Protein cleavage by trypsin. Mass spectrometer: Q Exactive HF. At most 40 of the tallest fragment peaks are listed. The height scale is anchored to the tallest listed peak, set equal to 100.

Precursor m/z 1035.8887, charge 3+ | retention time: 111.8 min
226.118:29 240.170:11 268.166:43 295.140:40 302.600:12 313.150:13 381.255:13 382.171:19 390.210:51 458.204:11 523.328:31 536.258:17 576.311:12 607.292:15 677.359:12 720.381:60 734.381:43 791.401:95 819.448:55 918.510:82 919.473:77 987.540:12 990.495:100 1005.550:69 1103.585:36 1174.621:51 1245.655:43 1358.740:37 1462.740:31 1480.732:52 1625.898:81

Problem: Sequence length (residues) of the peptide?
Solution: Residue count: 31.

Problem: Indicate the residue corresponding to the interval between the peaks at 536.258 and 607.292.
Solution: Observed difference: 71.034. Matching residue: alanine (A). Residue mass: 71.037.

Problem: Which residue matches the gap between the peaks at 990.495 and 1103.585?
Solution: Peak-to-peak difference 113.090; matches leucine or isoleucine (L/I), residue mass 113.084.

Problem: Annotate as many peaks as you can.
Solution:
390.210 → y3 +SQR
576.311 → y5 +SV
677.359 → y6 +T
734.381 → y7 +G
791.401 → y8 +G
990.495 → y10 +AQ
1103.585 → y11 +L
1174.621 → y12 +A
1245.655 → y13 +A
1358.740 → y14 +I
1625.898 → y17 +PGI
536.258 → b5
607.292 → b6 +A
720.381 → b7 +I
819.448 → b8 +V
918.510 → b9 +V
1005.550 → b10 +S
987.540 → b10-H2O
1462.740 → b14-H2O
226.118 → internal PQ
268.166 → internal PGI
295.140 → internal SPQ-H2O
313.150 → internal SPQ
523.328 → internal PGIIAA

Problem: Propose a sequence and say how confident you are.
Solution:
* NHANVAIVVSPQSYPGIIAALAQGGTSVSQR, very high, 99%

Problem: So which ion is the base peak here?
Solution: It is y10 at m/z 990.495: the last 10 residues (AQGGTSVSQR), charge 1+.

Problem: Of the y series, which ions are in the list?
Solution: y3, y5, y6, y7, y8, y10, y11, y12, y13, y14 and y17.

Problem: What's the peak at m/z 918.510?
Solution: That's b9 at m/z 918.510, in other words the first 9 residues (NHANVAIVV), charge 1+.